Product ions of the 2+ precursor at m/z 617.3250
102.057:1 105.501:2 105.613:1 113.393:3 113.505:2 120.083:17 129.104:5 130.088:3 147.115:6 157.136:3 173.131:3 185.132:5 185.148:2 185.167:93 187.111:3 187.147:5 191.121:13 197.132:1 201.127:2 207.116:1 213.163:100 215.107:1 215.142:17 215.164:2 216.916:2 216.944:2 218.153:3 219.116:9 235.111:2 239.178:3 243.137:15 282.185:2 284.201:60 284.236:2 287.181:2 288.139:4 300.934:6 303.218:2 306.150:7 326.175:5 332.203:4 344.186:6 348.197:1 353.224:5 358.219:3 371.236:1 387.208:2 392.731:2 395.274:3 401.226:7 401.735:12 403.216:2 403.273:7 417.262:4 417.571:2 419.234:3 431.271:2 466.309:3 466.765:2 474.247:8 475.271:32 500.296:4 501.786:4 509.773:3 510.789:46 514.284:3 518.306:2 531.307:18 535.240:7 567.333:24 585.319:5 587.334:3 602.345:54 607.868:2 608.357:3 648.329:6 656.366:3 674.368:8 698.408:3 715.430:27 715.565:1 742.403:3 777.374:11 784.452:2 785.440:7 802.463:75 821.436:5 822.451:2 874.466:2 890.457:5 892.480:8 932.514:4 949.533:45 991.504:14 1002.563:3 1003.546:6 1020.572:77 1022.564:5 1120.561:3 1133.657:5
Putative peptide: IETIEISDDAK, probability 90%
Mods: none
Molecular formula: C52H88N12O22
Theoretical neutral mass: 1232.6136 Da
Error: +17.7 ppm
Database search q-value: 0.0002
Protein: DNA-directed RNA polymerase subunit alpha (rpoA, A0A2R7ZUH6)
Protein positions: 9-19
Protein's organism: Carnobacterium divergens
Neutral mass: 1232.635 Da
Order not fixed by the main ion series: S7-D9
Fragment matches: 147.115: y1, 218.153: y2, 535.240: y5, 648.329: y6, 777.374: y7, 890.457: y8, 991.504: y9, 1120.561: y10, 243.137: b2, 344.186: b3, 129.104: y1-H2O, 130.088: y1-NH3, 201.127: y2-NH3, 326.175: b3-H2O, 215.142: a2, 102.057: immonium E
Looks chimeric with: VLAFSIANNRK, charge 2, m/z 616.87; its peaks: 213.163: b2, 284.201: b3, 303.218: y2, 417.262: y3, 431.271: b4, 518.306: b5, 531.307: y4, 602.345: y5, 715.430: y6, 802.463: y7, 949.533: y8, 1020.572: y9, 1133.657: y10

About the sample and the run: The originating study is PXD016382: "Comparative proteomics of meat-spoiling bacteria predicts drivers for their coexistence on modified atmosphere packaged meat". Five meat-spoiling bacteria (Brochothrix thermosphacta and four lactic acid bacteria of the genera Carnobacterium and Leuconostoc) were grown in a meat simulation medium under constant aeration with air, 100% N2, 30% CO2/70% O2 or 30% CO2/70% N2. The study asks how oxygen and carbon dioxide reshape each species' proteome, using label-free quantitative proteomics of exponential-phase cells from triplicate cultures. Sample conditions: material: bacterial cells; medium: meat simulation medium; time: exponential growth phase. enzyme=trypsin. Data were collected with HCD fragmentation on Q Exactive HF-X.